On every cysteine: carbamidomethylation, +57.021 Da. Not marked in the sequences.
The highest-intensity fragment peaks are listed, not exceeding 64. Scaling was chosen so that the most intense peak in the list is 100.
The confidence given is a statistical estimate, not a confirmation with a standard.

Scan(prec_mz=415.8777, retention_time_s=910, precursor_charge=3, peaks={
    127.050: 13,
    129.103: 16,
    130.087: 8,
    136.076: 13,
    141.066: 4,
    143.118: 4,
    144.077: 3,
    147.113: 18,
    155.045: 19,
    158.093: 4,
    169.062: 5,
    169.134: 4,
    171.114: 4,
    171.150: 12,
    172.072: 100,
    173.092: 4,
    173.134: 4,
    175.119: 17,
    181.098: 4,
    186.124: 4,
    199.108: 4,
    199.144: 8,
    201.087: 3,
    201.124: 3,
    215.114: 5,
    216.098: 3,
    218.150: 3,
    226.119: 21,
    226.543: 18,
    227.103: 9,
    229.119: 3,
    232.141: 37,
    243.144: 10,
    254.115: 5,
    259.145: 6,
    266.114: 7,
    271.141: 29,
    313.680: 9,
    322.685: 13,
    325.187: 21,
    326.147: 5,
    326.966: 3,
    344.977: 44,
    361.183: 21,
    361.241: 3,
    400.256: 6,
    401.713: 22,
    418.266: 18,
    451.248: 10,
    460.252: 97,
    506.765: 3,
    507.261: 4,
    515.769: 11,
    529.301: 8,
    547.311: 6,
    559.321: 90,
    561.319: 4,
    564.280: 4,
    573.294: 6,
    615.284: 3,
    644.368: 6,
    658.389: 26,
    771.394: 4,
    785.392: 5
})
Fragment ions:
| m/z | ion |
|---|---|
| 175.119 | y1+ |
| 232.141 | y2+ |
| 361.183 | y3+ |
| 181.098 | y3++ |
| 259.145 | y4++ |
| 401.713 | y7++ |
| 451.248 | y8++ |
| 515.769 | y9++ |
| 216.098 | b2+ |
| 158.093 | y1-NH3+ |
| 215.114 | y2-NH3+ |
| 615.284 | y5-NH3+ |
| 785.392 | y7-NH3+ |
| 506.765 | y9-H2O++ |
| 564.280 | y10-NH3++ |
Candidates:
1. TNEVGLDREGR (confidence 0.50)
2. TNEVGIDREGR (confidence 0.50)
I/L variants: identical fragment masses.
Measured neutral mass: 1244.611 Da
Likely co-fragmented peptide: GNVVVEGR/2 at m/z 415.23, with b2+ 172.072, b3+ 271.141, y4+ 460.252, y5+ 559.321, y6+ 658.389

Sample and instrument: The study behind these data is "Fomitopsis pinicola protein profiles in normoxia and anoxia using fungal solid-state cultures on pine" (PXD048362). Origin (species): Fomitopsis pinicola. Digestion: trypsin. What were the spectra measured on? Orbitrap Exploris 480.